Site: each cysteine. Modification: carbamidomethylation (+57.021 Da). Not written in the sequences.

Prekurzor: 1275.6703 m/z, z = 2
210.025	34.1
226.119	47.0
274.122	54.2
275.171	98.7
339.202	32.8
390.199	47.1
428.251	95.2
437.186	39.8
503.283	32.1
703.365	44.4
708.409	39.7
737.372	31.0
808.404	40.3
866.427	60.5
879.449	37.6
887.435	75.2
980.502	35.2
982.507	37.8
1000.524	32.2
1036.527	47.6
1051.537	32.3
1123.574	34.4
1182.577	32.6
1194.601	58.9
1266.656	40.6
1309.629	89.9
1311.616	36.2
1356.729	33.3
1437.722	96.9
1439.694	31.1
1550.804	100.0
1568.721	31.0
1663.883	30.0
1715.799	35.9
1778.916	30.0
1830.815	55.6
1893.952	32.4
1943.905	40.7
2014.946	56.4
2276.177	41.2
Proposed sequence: LTLSELDDIIKN(+0.98)ASGIYAEIDGAK [0.90]
Modified residues: deamidation on N12
Chemical formula: C112H184N26O41
Calculated mass: 2549.3112 Da
Precursor mass error: +5.8 ppm
Explained intensity: 61%
Taxon: Homo sapiens
Labelled peaks:
- 275.17: y3
- 390.20: y4
- 428.25: int IKN(+0.98)A
- 503.28: y5
- 703.37: y7
- 866.43: y8
- 887.44: b8
- 982.51: b9-18
- 1000.52: b9
- 1036.53: y10
- 1123.57: y11
- 1194.60: y12
- 1266.66: p-18^2
- 1309.63: y13
- 1356.73: b12
- 1437.72: y14
- 1550.80: y15
- 1663.88: y16
- 1778.92: y17
- 1893.95: y18
- 2276.18: b21

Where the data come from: Origin (species): Homo sapiens. Experimental condition: material: lung tissue; clinical group: adjacent non-malignant lung tissue; method: nanoLC-MS/MS, Q Exactive Plus, data-dependent, label-free. Protein digestion was performed with trypsin. Method used for fragmentation: HCD.